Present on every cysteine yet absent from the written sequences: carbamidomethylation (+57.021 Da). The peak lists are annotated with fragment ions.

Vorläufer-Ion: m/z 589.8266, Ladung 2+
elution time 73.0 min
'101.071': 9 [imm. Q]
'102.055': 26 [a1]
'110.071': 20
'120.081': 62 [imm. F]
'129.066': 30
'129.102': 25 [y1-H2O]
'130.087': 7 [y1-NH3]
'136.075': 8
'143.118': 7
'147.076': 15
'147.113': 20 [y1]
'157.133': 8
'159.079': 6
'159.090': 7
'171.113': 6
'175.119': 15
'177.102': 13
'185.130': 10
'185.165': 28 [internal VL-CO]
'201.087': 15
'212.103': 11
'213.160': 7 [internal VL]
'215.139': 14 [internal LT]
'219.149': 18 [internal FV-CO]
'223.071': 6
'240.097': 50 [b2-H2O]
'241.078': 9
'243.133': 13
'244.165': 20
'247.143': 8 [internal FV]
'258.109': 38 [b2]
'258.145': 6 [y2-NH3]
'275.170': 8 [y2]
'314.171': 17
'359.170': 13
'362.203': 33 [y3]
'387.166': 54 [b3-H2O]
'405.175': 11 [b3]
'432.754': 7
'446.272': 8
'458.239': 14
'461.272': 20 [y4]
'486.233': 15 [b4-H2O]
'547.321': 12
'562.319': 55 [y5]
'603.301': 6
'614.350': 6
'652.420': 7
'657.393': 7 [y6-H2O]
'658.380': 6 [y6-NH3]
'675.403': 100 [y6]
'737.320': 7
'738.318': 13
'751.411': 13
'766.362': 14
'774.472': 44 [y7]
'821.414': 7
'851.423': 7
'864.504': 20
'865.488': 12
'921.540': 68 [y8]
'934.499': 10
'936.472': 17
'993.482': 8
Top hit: EQFVLTVSQK - high
Modifications: none | Formula: C53H87N13O17 | Monoisotopic mass: 1177.6343 Da | Bond coverage: 8 of 9 | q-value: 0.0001 | Neutral mass: 1177.639 Da | Residues the ladder does not order: E1-Q2

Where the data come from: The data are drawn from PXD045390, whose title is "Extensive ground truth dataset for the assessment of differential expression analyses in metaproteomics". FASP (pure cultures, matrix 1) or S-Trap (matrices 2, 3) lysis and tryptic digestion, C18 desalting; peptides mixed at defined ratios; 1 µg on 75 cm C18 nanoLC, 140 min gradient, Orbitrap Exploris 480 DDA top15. Proteolytic enzyme: trypsin. Fragmentation was carried out by HCD, with Orbitrap Exploris 480 as the instrument.